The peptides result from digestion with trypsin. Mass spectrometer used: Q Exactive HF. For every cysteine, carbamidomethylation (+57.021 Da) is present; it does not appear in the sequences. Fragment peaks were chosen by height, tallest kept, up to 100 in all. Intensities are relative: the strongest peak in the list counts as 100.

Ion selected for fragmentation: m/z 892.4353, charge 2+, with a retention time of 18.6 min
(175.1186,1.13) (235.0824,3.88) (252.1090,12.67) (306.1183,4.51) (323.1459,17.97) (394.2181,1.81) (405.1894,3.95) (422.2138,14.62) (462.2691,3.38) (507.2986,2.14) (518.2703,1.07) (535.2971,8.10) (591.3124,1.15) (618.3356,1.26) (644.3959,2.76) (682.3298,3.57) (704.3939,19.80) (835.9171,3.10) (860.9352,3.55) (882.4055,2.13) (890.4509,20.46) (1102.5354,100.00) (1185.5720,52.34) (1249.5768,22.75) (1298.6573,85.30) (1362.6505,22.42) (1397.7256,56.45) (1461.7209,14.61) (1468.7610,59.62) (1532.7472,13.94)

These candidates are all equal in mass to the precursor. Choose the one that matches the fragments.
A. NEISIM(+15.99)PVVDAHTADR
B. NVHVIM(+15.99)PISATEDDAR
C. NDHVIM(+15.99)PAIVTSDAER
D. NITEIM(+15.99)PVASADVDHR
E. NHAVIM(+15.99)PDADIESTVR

E, that is, NHAVIM(+15.99)PDADIESTVR. Looking at matched b and y ions, we get 2 for A, 1 for B, 2 for C, 1 for D and 15 for E.

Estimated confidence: near certain
Fragment assignments:
| m/z | ion |
|---|---|
| 175.1186 | y_1 |
| 235.0824 | b_2-NH3 |
| 252.1090 | b_2 |
| 306.1183 | b_3-NH3 |
| 323.1459 | b_3 |
| 394.2181 | a_4 |
| 405.1894 | b_4-NH3 |
| 422.2138 | b_4 |
| 462.2691 | y_4 |
| 518.2703 | b_5-NH3 |
| 535.2971 | b_5 |
| 591.3124 | y_5 |
| 618.3356 | b_6-CH4SO |
| 682.3298 | b_6 |
| 704.3939 | y_6 |
| 890.4509 | y_8 |
| 1102.5354 | y_10 |
| 1185.5720 | y_11-CH4SO |
| 1249.5768 | y_11 |
| 1298.6573 | y_12-CH4SO |
| 1362.6505 | y_12 |
| 1397.7256 | y_13-CH4SO |
| 1461.7209 | y_13 |
| 1468.7610 | y_14-CH4SO |
| 1532.7472 | y_14 |